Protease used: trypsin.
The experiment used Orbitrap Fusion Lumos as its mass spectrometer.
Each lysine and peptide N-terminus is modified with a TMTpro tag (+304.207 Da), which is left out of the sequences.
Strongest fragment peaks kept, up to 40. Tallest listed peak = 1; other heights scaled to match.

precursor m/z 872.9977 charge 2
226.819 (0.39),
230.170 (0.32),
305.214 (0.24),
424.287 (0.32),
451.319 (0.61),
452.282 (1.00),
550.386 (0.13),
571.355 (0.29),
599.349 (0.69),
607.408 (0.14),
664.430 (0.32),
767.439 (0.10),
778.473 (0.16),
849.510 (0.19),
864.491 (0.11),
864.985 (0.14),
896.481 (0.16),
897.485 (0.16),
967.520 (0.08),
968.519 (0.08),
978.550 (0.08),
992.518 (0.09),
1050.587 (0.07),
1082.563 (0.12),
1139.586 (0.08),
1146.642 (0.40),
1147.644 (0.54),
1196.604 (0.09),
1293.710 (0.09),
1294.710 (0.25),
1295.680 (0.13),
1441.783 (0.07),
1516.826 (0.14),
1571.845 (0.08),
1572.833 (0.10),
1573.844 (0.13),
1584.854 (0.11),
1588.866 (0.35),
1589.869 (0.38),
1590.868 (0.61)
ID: FFPAEANGGVK, probability 0.99
Mods: only the fixed ones
Chemical formula: C69[13C]14H127N15[15N]4O21
Monoisotopic mass: 1743.9805 Da
Precursor mass error: +0.2 ppm
Backbone bonds with an ion: 9 of 10
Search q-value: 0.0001
Neutral mass: 1743.981 Da
Residues the ladder does not order: P3-A4
Fragment ions:
- whole tag, 305.214
- a1, 424.287
- y1, 451.319
- b1, 452.282
- y2, 550.386
- a2, 571.355
- b2, 599.349
- y3, 607.408
- y4, 664.430
- b4, 767.439
- y5, 778.473
- y6, 849.510
- b5, 896.481
- b5 M+1, 897.485
- b6, 967.520
- b6 M+1, 968.519
- y7, 978.550
- y9, 1146.642
- y9 M+1, 1147.644
- y10, 1293.710